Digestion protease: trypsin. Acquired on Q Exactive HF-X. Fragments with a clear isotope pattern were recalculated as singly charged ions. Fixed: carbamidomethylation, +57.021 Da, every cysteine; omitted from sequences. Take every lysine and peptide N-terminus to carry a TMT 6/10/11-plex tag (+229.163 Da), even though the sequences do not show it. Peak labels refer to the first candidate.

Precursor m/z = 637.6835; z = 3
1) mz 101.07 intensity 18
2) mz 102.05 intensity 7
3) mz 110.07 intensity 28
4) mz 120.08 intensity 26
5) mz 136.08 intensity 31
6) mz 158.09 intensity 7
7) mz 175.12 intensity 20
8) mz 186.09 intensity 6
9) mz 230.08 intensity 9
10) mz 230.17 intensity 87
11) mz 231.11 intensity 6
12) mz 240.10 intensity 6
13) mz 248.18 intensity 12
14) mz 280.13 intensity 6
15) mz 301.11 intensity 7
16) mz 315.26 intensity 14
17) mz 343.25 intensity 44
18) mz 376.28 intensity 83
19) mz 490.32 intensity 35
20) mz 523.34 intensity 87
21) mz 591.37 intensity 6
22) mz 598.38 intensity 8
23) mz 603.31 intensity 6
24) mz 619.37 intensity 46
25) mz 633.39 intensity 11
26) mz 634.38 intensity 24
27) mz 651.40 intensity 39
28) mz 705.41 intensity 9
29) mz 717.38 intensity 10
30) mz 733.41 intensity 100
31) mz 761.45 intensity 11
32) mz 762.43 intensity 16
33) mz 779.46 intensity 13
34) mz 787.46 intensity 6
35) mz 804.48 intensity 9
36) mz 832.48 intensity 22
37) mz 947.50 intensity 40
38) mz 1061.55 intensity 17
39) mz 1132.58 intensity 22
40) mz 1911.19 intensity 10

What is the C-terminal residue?
K (lysine).

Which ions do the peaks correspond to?
101.07: Imm-Q, 102.05: Imm-E, 120.08: Imm-F, 158.09: internal-NA-CO, 186.09: internal-NA, 230.08: internal-DN, 230.17: tag ion, 301.11: internal-DNA, 315.26: a1, 343.25: b1, 376.28: y1, 490.32: b2, 523.34: y2, 591.37: a3, 619.37: b3, 633.39: y3-H2O, 634.38: y3-NH3, 651.40: y3, 705.41: a4, 733.41: b4, 761.45: y4-H2O, 762.43: y4-NH3, 779.46: y4, 804.48: a5, 832.48: b5, 947.50: b6, 1061.55: b7, 1132.58: b8

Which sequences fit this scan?
1) LFENVDNAQQFK (confidence 0.99)